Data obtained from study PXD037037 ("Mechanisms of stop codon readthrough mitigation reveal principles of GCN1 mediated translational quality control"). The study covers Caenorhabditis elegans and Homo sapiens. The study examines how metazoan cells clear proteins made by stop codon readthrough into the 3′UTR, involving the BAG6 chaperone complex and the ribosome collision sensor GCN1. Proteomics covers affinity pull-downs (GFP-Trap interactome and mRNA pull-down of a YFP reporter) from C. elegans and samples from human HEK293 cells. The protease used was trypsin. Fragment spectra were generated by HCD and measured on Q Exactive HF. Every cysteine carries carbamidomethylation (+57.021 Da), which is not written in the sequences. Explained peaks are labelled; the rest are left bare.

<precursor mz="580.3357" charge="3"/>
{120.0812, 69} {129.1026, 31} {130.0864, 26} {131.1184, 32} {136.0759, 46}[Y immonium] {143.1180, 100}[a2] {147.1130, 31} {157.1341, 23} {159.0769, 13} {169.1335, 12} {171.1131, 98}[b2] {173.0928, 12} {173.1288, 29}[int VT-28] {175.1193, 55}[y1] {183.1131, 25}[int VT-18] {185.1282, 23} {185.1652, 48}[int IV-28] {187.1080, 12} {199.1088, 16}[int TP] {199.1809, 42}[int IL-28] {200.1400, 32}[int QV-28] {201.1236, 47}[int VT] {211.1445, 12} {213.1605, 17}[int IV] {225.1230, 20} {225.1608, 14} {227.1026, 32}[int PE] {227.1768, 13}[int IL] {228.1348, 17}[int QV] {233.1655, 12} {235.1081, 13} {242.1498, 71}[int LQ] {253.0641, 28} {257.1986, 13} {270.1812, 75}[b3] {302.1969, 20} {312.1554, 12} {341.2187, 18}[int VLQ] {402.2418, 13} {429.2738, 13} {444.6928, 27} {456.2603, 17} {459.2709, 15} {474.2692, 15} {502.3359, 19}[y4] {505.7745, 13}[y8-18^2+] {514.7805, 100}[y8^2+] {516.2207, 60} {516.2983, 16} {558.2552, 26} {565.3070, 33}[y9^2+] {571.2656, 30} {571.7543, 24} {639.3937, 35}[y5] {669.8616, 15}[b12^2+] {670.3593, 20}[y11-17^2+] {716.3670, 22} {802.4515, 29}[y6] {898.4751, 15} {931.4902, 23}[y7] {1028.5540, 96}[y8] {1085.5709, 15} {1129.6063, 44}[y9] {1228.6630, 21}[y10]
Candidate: GIVLQVTPEYHTILR
Reliability: 99%
Modifications: none; Chemical formula: C80H131N21O22; Calculated monoisotopic mass: 1737.9778 Da; Share of listed intensity explained: 63%; Bonds covered: 11 of 14; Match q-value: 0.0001; Order not shown by the fragments: G1-I2, L4-Q5